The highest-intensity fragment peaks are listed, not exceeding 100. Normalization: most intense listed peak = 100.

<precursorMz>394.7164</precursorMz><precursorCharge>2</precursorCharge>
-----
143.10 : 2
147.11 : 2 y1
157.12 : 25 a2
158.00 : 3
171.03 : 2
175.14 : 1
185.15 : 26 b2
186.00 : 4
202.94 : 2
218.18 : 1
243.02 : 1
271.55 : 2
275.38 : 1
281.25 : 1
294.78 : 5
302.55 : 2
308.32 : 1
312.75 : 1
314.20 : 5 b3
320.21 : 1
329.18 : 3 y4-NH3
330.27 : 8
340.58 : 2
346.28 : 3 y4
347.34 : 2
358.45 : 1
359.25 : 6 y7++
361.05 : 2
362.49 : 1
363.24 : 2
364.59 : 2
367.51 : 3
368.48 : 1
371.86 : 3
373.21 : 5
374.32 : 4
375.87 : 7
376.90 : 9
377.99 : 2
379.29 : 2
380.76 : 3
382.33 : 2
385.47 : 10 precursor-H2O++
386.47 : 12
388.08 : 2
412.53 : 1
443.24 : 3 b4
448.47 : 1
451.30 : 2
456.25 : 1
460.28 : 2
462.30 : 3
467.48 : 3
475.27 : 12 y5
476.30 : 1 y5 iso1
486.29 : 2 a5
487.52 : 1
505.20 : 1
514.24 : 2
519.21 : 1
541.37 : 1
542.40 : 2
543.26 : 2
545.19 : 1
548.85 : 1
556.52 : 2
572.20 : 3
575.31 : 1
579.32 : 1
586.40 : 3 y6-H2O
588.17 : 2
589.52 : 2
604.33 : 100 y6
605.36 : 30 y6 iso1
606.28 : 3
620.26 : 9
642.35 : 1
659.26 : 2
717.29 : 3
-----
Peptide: ALEEAGAK
Probability correct: 99%
Modified residues: none; Formula: C33H57N9O13; Error: +13.5 ppm; Share of listed intensity explained: 59%; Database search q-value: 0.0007; Measured neutral mass: 787.418 Da; Order not shown by the fragments: A5-A7

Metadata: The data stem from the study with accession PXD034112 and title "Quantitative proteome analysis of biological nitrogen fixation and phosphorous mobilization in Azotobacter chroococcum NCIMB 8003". The sample: organism: Azotobacter chroococcum; strain: NCIMB 8003; material: cells. Cleavage enzyme: trypsin. For these measurements the instrument was Orbitrap Fusion and fragmentation was done by CID. Expect fragment mass errors of up to 0.5 m/z.